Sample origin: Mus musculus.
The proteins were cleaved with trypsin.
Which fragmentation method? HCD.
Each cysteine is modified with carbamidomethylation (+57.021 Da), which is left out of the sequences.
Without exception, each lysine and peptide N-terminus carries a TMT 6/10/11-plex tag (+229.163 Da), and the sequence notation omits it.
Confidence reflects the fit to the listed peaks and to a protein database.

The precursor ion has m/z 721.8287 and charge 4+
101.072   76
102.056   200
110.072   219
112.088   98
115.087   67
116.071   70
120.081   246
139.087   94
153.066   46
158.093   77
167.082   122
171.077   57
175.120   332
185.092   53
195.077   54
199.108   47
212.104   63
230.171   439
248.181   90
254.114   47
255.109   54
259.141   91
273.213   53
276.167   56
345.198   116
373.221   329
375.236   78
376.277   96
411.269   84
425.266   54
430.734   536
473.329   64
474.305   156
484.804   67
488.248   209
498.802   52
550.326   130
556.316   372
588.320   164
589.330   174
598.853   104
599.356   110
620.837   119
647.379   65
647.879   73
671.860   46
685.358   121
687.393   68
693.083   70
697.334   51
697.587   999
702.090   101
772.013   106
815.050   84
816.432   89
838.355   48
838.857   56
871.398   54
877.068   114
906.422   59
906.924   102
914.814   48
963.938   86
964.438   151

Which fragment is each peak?
102.056	E immonium
112.088	R-NH3 immonium
120.081	F immonium
158.093	y1-NH3
175.120	y1
230.171	tag ion
259.141	y2-NH3
276.167	y2
345.198	b1
373.221	y6++
375.236	y3
425.266	b3++
430.734	y7++
474.305	y4
488.248	y8++
498.802	b4++
556.316	b5++
589.330	y5
620.837	b6++
685.358	b7++
697.334	prec-H3PO4++++
838.355	y14-H3PO4++
838.857	y14-H3PO4++ M+1
906.422	b11-H3PO4++
906.924	b11-H3PO4++ M+1
963.938	b12-H3PO4++
964.438	b12-H3PO4++ M+1

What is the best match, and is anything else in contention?
DKFFDEEES[+79.9663]EDDDRDVVTR [very strong, 99%]

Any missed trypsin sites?
Yes, 2; the enzyme did not cut after K2 and R14.